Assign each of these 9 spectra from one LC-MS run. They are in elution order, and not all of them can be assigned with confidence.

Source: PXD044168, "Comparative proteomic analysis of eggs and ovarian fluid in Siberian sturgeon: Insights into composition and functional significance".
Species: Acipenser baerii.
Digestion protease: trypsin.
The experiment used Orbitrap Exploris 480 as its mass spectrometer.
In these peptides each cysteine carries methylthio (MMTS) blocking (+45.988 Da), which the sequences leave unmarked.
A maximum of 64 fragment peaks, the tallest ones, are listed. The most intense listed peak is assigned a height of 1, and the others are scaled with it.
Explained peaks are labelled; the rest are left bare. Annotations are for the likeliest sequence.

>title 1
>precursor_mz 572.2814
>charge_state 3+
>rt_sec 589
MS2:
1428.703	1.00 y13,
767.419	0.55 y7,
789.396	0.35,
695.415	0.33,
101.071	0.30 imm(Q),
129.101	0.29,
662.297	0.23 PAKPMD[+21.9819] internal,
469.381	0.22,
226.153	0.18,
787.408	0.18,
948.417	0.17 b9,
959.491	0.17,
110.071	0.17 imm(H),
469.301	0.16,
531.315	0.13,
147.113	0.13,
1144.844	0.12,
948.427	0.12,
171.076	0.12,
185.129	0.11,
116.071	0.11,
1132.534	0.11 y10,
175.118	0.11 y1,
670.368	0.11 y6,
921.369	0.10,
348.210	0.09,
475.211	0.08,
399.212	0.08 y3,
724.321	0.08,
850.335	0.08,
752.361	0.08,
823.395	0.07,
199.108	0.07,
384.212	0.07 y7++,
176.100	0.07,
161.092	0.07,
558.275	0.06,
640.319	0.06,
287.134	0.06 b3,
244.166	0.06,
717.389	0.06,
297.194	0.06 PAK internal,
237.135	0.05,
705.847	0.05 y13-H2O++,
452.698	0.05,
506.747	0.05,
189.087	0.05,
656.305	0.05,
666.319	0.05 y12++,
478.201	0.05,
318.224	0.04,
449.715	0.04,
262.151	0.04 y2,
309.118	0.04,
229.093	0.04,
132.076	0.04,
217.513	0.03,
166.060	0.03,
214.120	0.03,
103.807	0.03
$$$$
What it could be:
  TGQPAKPMDPSLAHSR plus a sodium ion in place of a proton (+21.982 Da), site not determined (prob. 0.90)

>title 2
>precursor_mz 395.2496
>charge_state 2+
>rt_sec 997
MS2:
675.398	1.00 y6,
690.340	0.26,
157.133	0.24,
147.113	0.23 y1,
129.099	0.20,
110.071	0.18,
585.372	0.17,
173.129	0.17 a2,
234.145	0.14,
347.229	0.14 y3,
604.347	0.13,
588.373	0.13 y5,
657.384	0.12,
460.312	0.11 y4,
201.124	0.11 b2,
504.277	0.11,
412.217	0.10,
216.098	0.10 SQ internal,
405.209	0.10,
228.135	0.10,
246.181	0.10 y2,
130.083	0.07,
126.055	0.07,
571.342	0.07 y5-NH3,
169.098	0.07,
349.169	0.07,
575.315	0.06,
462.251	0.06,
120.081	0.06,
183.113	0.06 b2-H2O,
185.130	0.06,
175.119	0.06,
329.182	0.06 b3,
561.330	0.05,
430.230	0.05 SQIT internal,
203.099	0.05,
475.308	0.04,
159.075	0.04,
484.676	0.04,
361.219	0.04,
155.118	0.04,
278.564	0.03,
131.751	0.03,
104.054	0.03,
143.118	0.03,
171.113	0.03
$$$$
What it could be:
  LSQITVK selected as M+1 (prob. 0.99)
Elemental formula: C35H65N9O11
Cleavages seen: 6 of 6

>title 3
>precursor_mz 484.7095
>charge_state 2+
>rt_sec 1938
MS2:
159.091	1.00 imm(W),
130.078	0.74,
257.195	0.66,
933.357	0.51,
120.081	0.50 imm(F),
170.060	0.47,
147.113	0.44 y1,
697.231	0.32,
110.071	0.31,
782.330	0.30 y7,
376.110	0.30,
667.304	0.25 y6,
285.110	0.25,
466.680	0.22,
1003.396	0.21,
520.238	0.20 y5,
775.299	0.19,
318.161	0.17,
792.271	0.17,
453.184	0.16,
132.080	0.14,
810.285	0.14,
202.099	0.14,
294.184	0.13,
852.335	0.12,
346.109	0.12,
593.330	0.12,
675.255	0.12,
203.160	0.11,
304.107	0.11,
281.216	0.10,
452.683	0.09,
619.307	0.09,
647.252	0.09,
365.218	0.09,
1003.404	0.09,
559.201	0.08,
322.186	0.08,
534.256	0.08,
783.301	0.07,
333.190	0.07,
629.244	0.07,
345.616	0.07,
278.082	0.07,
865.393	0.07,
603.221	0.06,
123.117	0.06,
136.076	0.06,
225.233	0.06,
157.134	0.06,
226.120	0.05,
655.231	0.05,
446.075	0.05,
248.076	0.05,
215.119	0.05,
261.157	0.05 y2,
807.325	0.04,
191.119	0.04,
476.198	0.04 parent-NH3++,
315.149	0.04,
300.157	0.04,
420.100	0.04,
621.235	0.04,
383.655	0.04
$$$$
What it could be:
  WDFSDGNK (prob. 0.80)

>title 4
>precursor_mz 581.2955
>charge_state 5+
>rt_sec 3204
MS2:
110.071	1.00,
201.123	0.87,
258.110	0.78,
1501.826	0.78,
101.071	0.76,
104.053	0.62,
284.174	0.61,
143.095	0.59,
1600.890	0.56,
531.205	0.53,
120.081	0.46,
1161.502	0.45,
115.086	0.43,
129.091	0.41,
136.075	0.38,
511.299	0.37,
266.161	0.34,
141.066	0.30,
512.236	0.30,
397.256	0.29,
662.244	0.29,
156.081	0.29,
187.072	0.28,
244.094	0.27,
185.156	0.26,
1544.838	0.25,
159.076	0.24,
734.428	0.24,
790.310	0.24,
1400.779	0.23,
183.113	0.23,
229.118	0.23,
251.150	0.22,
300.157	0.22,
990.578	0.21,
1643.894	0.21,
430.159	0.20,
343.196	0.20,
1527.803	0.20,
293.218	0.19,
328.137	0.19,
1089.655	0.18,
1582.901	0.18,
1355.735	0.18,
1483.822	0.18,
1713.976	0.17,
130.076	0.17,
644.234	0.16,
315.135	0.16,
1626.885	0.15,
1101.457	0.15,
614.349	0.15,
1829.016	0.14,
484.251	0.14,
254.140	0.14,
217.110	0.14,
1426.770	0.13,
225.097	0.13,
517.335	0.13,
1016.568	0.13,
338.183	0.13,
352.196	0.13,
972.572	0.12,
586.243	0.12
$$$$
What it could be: not identified

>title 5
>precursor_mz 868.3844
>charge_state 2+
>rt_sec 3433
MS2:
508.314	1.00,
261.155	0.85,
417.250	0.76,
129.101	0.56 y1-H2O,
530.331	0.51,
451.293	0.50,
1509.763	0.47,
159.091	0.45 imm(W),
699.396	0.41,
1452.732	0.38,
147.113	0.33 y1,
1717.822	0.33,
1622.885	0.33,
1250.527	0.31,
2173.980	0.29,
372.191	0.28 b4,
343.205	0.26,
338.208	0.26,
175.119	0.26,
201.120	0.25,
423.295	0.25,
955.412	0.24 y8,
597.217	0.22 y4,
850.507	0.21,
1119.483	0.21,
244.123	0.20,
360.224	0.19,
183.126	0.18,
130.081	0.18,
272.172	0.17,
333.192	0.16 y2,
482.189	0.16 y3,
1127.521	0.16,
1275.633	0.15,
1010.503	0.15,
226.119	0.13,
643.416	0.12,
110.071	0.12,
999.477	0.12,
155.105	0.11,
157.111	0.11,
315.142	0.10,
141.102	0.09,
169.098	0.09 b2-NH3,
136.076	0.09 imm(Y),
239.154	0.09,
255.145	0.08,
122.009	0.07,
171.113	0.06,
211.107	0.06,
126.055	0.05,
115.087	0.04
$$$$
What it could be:
  KGADIMYSGTIDCWK selected as M+2 (prob. 0.90)
Elemental formula: C75H116N18O23S3
Cleavages seen: 6 of 14

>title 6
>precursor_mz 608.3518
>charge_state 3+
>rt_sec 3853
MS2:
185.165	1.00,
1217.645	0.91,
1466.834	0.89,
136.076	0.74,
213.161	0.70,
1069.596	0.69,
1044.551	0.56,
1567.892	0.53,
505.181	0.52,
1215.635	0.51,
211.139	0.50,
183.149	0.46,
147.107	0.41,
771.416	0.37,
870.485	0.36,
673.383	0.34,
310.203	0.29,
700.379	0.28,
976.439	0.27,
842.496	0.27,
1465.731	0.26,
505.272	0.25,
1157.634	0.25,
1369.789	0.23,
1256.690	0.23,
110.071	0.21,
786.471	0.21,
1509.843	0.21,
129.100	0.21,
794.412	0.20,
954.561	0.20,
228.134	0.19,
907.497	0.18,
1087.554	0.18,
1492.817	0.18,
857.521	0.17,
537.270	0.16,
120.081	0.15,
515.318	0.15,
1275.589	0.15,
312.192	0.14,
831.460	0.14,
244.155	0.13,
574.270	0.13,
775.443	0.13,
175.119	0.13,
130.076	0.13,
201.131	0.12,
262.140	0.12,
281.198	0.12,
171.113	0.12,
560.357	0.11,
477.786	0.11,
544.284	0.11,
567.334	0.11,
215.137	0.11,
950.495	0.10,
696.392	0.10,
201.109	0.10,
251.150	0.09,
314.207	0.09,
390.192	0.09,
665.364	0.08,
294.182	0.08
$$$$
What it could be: unidentified

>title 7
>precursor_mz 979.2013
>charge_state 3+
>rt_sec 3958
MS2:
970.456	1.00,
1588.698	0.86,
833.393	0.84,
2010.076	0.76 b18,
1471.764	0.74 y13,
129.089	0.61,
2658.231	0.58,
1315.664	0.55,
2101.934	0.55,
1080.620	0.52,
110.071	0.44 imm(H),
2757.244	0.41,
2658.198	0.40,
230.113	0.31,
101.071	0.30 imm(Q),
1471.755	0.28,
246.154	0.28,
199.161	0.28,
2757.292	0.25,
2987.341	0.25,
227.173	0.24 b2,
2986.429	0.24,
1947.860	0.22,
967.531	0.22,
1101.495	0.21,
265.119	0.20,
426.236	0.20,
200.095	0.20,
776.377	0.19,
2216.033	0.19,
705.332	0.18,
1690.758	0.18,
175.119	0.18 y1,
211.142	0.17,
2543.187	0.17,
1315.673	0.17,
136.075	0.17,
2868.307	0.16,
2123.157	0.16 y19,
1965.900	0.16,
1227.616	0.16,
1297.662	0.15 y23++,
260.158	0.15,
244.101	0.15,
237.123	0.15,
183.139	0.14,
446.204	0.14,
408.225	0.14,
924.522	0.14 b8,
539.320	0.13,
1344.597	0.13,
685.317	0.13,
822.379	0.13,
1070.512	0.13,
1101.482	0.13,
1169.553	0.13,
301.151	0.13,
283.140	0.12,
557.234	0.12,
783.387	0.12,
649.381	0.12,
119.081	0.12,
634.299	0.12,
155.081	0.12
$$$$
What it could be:
  LLINNNEIPLSQLPFTDSSGNIHIKR selected as M+2 (prob. 0.85)
Elemental formula: C130H213N37O40
Cleavages seen: 7 of 25

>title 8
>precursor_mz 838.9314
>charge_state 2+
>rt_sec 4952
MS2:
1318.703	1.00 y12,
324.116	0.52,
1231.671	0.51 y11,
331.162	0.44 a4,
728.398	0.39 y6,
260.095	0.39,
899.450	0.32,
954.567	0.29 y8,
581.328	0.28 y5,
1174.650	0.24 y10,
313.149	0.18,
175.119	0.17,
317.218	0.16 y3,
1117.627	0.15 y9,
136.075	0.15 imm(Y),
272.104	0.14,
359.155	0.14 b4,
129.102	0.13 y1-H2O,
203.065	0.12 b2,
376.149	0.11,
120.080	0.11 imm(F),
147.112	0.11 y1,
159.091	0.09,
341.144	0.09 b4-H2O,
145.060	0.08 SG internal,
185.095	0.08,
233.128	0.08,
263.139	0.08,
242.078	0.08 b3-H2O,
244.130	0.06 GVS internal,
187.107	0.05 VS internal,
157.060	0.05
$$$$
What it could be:
  SN[+0.9840]GVSGGYLLFTYGLK (prob. 0.90)
Elemental formula: C78H117N17O24
Mass error: +1.5 ppm
Cleavages seen: 10 of 15

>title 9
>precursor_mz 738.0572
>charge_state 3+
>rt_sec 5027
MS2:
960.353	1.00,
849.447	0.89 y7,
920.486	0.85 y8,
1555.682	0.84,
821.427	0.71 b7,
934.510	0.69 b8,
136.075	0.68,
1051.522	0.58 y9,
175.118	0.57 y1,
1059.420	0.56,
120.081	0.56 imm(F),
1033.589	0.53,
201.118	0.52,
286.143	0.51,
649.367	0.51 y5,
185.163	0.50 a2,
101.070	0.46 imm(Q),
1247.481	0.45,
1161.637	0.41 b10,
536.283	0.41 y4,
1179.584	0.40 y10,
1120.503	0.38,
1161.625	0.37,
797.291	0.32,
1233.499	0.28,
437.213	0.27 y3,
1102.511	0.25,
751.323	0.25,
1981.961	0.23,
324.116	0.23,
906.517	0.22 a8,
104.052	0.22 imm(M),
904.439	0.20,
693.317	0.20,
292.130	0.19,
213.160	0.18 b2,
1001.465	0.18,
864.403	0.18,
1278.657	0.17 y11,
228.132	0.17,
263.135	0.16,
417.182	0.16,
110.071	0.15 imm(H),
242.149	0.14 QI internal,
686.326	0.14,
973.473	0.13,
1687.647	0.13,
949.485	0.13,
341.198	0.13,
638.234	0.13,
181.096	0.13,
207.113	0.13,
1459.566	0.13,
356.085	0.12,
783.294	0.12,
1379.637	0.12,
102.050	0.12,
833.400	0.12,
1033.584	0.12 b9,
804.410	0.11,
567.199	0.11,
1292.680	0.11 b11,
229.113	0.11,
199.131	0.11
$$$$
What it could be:
  LVQTNHQIVQMAAELVFDR (prob. 0.99)
Elemental formula: C97H158N28O29S
Mass error: +1.2 ppm
Cleavages seen: 11 of 18